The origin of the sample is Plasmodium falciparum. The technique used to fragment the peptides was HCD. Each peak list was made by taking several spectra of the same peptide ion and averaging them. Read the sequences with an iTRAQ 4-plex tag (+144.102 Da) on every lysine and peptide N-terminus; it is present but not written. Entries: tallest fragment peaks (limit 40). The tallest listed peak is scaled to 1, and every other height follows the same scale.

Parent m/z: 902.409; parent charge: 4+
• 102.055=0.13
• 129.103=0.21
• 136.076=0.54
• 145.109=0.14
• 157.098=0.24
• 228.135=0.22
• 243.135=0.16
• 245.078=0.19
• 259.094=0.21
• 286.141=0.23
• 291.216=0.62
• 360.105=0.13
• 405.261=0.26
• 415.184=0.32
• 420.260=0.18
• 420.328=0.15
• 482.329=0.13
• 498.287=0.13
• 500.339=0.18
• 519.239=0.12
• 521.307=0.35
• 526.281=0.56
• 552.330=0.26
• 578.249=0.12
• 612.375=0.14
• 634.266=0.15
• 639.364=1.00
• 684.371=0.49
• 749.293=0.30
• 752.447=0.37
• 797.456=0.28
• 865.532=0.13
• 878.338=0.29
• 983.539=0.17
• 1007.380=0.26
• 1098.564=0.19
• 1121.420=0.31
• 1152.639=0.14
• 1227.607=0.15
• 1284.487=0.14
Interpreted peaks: y1 (291.216); y2 (405.261); y3 (552.330); y4 (639.364); y5 (752.447); y6 (865.532); y9 (1152.639); b3 (519.239); b4 (634.266); b5 (749.293); b6 (878.338); b7 (1007.380); b8 (1121.420); b9 (1284.487); internal VQ (228.135); internal EI (243.135); internal DE (245.078); internal EE (259.094); internal DDE (360.105); internal DEIG (415.184); immonium E (102.055); immonium Y (136.076); intact tag (145.109)
Peptide matches:
* QMDDDEENYDEDDEIGGLVQSAEIISFNK 99%
PTMs: only the fixed ones
Formula: C146[13C]6H232N36[15N]2O61S
Calculated mass: 3605.6083 Da
Intensity explained: 62%
Bonds covered: 14 of 28